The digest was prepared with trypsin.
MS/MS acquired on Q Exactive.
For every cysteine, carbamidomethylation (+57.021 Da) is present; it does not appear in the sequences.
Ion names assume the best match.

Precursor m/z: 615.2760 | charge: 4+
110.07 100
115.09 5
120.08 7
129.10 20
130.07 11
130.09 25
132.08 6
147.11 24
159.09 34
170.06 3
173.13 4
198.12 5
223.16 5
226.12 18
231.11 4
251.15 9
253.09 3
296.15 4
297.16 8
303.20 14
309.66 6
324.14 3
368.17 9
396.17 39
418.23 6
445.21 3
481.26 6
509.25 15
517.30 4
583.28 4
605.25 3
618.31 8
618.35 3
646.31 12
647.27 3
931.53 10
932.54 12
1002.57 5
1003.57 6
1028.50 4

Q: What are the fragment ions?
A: Imm-H = 110.07, b3 = 396.17, Imm-W = 159.09, y1-NH3 = 130.09, y1 = 147.11, y1-H2O = 129.10, b4 = 509.25, y3 = 303.20, b5 = 646.31, internal HL = 251.15, a3 = 368.17, a5 = 618.31, Imm-F = 120.08, y4 = 418.23, a4 = 481.26, internal HL-CO = 223.16, internal HW-CO = 296.15, a2 = 231.11, y5 = 517.30, y10 = 1028.50, y11^2 = 583.28, y6 = 618.35, internal HW = 324.14, b11^2 = 647.27, internal DH = 253.09, b7^2 = 445.21

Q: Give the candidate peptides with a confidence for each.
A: [Gln->pyro-Glu]-QFHLHWGSSDDHGSEHTVDGVK - very strong, 99%